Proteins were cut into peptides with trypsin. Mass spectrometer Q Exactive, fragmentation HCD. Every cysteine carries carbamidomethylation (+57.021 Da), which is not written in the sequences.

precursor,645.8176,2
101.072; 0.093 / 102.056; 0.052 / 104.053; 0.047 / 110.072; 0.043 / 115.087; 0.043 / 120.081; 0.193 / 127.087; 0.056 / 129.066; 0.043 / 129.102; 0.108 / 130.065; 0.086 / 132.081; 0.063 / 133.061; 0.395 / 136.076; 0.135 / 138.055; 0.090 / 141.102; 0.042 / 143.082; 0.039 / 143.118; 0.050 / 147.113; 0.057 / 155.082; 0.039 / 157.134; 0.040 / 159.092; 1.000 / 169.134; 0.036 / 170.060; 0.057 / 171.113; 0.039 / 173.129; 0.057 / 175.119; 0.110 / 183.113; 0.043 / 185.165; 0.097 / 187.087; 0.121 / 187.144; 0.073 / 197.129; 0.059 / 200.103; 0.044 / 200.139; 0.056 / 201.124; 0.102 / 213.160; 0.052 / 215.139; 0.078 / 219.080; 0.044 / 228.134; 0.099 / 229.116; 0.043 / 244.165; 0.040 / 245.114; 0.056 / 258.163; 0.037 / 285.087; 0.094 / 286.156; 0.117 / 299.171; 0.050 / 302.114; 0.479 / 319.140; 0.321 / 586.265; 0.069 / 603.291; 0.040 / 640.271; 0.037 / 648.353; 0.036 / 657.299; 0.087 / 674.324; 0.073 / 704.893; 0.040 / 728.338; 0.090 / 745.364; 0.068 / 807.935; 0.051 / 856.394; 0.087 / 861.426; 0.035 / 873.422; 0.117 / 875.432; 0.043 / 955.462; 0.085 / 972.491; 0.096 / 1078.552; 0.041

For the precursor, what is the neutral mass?
Computed: 1289.621 Da. Method: (m/z − 1.00728) × 2.

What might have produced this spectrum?
* AGVFNNAAQVWN (0.99)

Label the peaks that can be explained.
133.061 = y1; 319.140 = y2; 129.066 = b2; 228.134 = b3; 603.291 = b6; 674.324 = b7; 745.364 = b8; 873.422 = b9; 972.491 = b10; 302.114 = y2-NH3; 586.265 = b6-NH3; 657.299 = b7-NH3; 728.338 = b8-NH3; 856.394 = b9-NH3; 955.462 = b10-NH3; 101.072 = a2; 200.139 = a3; 115.087 = internal AA-CO; 143.082 = internal AA; 200.103 = internal AQ; 258.163 = internal VW-CO; 286.156 = internal VW; 299.171 = internal AQV; 120.081 = imm F; 159.092 = imm W

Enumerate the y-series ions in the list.
y1 and y2.